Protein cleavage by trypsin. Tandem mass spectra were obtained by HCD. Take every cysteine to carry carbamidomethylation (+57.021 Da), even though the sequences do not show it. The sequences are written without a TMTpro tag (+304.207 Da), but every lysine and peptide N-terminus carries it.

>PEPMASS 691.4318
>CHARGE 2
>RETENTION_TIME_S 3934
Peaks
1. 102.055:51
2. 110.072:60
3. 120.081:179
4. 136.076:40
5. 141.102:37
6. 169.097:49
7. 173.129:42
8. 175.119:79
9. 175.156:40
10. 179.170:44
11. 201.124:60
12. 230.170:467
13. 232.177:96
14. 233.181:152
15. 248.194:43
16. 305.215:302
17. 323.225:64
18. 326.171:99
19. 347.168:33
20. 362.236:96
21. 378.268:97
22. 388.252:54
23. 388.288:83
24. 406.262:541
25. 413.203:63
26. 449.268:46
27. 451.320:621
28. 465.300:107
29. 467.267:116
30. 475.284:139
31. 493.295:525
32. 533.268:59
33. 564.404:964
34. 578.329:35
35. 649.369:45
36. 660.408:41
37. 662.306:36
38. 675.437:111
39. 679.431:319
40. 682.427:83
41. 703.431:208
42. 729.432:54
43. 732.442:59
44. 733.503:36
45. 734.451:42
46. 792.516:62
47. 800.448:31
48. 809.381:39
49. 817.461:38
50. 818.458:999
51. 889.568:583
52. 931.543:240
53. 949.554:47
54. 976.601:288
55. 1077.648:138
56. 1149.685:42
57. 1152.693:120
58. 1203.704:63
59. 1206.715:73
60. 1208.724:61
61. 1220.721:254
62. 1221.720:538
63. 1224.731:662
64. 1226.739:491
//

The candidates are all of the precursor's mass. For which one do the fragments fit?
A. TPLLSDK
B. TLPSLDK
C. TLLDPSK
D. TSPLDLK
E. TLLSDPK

D; TSPLDLK.

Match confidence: confident, 99%
Annotation: 305.215 = tag ion, 326.171 = internal PLD, 378.268 = a1+, 388.252 = y4-NH3++, 406.262 = b1+, 413.203 = internal SPLD, 451.320 = y1+, 465.300 = a2+, 475.284 = b2-H2O+, 493.295 = b2+, 564.404 = y2+, 675.437 = a4+, 679.431 = y3+, 682.427 = precursor-H2O++, 703.431 = b4+, 792.516 = y4+, 800.448 = b5-H2O+, 818.458 = b5+, 889.568 = y5+, 931.543 = b6+, 976.601 = y6+